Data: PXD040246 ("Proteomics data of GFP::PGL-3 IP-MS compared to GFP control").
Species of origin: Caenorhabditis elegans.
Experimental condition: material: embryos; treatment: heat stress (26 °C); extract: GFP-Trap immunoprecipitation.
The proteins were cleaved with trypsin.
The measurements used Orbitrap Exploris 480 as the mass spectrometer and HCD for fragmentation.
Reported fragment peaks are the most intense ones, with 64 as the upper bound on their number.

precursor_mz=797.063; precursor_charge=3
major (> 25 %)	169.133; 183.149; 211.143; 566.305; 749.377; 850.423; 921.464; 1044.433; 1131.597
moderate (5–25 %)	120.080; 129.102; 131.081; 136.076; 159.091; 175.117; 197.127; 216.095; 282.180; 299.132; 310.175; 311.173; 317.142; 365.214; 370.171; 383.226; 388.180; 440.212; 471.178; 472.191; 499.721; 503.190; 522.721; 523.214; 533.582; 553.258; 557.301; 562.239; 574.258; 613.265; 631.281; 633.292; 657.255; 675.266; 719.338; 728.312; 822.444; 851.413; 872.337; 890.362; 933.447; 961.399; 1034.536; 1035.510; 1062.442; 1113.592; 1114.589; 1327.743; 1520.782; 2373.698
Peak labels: y1-18 (129.102), a1 (131.081), immonium Y (136.076), immonium W (159.091), int. PV-28 (169.133), int. PL-28 (183.149), int. PV (197.127), int. PL (211.143), b2 (216.095), int. PLA (282.180), b3-18 (299.132), y2 (310.175), b3 (317.142), b4-18 (370.171), int. PLAT (383.226), b4 (388.180), int. PVNE (440.212), y4 (553.258), y10-18^2 (557.301), y10^2 (566.305), b5 (574.258), b6-18 (613.265), b6 (631.281), y6 (749.377), y7 (850.423), b9-18 (872.337), b9 (890.362), y8 (921.464), b10 (961.399), y9 (1034.536), b11-18 (1044.433), b11 (1062.442), y10-18 (1113.592), y10-18 M+1 (1114.589), y10 (1131.597)
Best candidate: [+57.0215]-TGTAWGSGDATPVPLATPVNEYK
Probability: 70%
Precursor neutral mass: 2388.167 Da